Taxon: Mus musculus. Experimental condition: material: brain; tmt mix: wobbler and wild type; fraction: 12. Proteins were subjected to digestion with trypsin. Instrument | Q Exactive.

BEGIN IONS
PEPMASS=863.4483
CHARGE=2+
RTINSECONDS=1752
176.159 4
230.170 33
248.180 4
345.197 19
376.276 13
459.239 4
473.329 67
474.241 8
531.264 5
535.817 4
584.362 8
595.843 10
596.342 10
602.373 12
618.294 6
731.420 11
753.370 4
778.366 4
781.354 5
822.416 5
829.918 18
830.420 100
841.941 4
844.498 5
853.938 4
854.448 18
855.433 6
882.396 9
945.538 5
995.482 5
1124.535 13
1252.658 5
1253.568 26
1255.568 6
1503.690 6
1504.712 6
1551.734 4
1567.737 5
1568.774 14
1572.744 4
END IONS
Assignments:
230.170,cleaved tag
345.197,b1
376.276,y1
473.329,y2
474.241,b2
531.264,b3
584.362,y3-18
602.373,y3
618.294,b4
731.420,y4
781.354,b5
844.498,y5
854.448,precursor-18^2+
882.396,b6
945.538,y6
995.482,b7
1124.535,b8
1252.658,y9
1253.568,b9
Candidate: (+229.16)-DEGSYTLEEPK(+229.16)
Confidence in the match: 99%
Elemental formula: C70[13C]8H122N14[15N]2O27
Calculated mass: 1724.8874 Da
Precursor error: -3.1 ppm
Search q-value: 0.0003
Protein: Syndecan-3 (Sdc3, Q64519)
Protein positions: 415-425
Taxon: Mus musculus
Order taken from the database: none